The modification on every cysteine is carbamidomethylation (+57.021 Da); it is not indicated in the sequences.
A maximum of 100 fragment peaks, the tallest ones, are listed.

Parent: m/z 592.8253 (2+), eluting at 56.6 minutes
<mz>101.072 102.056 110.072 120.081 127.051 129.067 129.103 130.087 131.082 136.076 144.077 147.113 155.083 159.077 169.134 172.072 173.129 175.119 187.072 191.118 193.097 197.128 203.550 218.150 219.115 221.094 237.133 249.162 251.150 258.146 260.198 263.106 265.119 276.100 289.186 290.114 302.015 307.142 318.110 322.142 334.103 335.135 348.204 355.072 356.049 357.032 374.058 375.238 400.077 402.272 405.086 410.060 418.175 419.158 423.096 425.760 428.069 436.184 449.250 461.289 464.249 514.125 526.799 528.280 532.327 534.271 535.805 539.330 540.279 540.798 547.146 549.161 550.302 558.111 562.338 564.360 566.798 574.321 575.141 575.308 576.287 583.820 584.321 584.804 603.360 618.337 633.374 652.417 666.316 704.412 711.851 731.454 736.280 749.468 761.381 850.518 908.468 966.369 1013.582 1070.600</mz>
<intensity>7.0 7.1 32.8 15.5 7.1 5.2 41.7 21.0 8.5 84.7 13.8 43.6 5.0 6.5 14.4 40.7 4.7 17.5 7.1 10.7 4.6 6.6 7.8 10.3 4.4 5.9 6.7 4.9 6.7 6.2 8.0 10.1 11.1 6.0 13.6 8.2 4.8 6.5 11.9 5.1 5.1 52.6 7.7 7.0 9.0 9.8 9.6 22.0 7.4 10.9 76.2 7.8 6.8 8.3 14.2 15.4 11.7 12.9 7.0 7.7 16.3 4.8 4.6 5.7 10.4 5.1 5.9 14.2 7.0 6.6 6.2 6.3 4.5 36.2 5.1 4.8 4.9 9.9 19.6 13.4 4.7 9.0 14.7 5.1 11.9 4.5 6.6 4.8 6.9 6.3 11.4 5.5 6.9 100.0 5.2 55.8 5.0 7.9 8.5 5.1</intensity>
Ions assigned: immonium H = 110.072 | y1-H2O = 129.103 | y1-NH3 = 130.087 | immonium Y = 136.076 | a2 = 144.077 | y1 = 147.113 | b2 = 172.072 | int(GY-CO) = 193.097 | y2 = 218.150 | int(GY) = 221.094 | int(LH) = 251.150 | int(YT) = 265.119 | y3 = 289.186 | a3 = 307.142 | b3-NH3 = 318.110 | int(GYT) = 322.142 | b3 = 335.135 | int(PLH) = 348.204 | y7^2 = 375.238 | y4 = 402.272 | b4-H2O = 418.175 | b4-NH3 = 419.158 | y8^2 = 425.760 | b4 = 436.184 | int(TPLH) = 449.250 | int(PLHI) = 461.289 | y10-H2O^2 = 526.799 | int(PLHIA) = 532.327 | y10^2 = 535.805 | y5 = 539.330 | precursor-H2O^2 = 583.820 | int(PLHIAA) = 603.360 | y6 = 652.417 | y7 = 749.468 | y8 = 850.518 | y9 = 1013.582 | y10 = 1070.600
Proposed peptide: NGYTPLHIAAK, 0.99
Mods: none; Chemical formula: C54H85N15O15; Precursor error: +0.9 ppm; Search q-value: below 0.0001

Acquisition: Origin (species): Homo sapiens. Recorded for this sample: run type: pooled QC; method: Q Exactive HF-X, label-free data-dependent acquisition, unfractionated. Peptides were produced with trypsin as the protease. Precursor fragmentation: HCD.